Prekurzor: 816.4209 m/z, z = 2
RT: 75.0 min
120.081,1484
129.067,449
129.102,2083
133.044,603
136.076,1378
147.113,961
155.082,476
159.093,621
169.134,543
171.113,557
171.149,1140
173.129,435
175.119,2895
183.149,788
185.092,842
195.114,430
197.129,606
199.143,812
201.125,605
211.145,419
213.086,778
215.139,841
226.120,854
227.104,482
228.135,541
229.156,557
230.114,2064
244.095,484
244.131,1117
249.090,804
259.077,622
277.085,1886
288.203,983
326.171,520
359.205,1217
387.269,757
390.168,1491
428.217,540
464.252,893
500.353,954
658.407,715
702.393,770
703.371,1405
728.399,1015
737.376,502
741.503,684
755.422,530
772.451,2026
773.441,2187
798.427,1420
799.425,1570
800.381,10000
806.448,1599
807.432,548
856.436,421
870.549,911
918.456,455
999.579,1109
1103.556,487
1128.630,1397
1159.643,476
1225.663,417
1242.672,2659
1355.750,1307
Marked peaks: [(175.119, "y1"), (213.086, "b2-CH4SO"), (249.090, "a2"), (259.077, "b2-H2O"), (277.085, "b2"), (288.203, "y2"), (326.171, "b3-CH4SO"), (387.269, "y3"), (390.168, "b3"), (500.353, "y4"), (741.503, "y6"), (870.549, "y7"), (999.579, "y8"), (1128.630, "y9"), (1225.663, "y10-NH3"), (1242.672, "y10"), (1355.750, "y11")]
Peptide call: M[+15.9949]ELNEEEQILVIR
Posterior probability: 0.99
Precursor error: +2.2 ppm
Share of listed intensity explained: 28%
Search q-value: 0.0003
Source protein: Transcriptional regulator (SNF2, A0ABP0BKN8)
Protein positions: 772-784
Observed mass: 1630.827 Da

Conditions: The sample under study is from Sporothrix sp. The digest was prepared with trypsin. Acquisition: HCD on Orbitrap Exploris 480.